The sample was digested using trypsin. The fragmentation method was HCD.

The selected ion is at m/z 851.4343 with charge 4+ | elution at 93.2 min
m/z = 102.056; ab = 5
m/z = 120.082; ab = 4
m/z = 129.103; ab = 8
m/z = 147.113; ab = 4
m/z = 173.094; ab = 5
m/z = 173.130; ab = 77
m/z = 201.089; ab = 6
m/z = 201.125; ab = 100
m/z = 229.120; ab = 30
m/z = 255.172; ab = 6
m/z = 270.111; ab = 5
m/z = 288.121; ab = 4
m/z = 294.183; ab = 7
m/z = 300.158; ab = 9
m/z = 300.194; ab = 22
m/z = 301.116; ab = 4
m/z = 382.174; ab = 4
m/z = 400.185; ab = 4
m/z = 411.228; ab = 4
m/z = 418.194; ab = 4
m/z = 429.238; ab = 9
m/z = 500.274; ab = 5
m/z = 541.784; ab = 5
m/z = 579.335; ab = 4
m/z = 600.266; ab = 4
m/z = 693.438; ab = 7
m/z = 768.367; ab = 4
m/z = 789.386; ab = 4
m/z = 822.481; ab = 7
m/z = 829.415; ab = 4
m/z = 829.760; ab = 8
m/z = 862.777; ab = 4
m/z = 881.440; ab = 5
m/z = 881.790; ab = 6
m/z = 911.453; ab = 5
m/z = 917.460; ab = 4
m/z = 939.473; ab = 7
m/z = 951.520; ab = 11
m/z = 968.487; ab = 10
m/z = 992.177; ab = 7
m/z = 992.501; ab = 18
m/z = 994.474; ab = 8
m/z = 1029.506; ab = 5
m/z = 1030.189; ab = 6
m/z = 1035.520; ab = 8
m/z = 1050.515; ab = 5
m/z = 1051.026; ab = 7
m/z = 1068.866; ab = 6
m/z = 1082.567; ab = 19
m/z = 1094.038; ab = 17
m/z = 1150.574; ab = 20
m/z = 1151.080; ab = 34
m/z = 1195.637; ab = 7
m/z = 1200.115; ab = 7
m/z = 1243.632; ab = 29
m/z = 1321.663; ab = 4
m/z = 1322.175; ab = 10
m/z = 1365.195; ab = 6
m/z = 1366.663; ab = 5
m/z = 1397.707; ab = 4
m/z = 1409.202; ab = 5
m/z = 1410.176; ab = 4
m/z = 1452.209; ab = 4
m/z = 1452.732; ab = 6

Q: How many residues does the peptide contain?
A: Residues: 32.

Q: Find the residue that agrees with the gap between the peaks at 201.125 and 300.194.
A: That is a gap of 99.069, so it matches valine (V) (residue mass 99.068).

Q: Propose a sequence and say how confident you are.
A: SLVEASSSGVSVLSLC(+57.02)EKGDAMIMEETGKIFK [almost certain, 99%]

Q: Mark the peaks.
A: 147.11 [y1] | 294.18 [y2] | 693.44 [y6] | 822.48 [y7] | 951.52 [y8] | 1082.57 [y9] | 541.78 [y9++] | 1195.64 [y10] | 1397.71 [y12] | 1050.52 [y18++] | 1094.04 [y19++] | 1150.57 [y20++] | 1200.12 [y21++] | 1243.63 [y22++] | 829.42 [y22+++] | 1321.66 [y24++] | 881.44 [y24+++] | 1365.20 [y25++] | 939.47 [y26+++] | 1452.21 [y27++] | 968.49 [y27+++] | 992.18 [y28+++] | 201.13 [b2] | 300.19 [b3] | 429.24 [b4] | 500.27 [b5] | 917.46 [b10] | 129.10 [y1-H2O] | 411.23 [b4-H2O] | 994.47 [b20-H2O++] | 173.13 [a2] | 173.09 [internal-EA-CO] | 201.09 [internal-EA] | 229.12 [internal-VE] | 270.11 [internal-EAS-H2O] | 288.12 [internal-EAS] | 300.16 [internal-VEA] | 102.06 [imm. E] | 120.08 [imm. F] | 1151.08 [y20++ M+1] | 1322.18 [y24++ M+1]

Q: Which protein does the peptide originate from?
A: Proliferation-associated protein 2G4 (PA2G4, Q9UQ80), residues 34 to 65.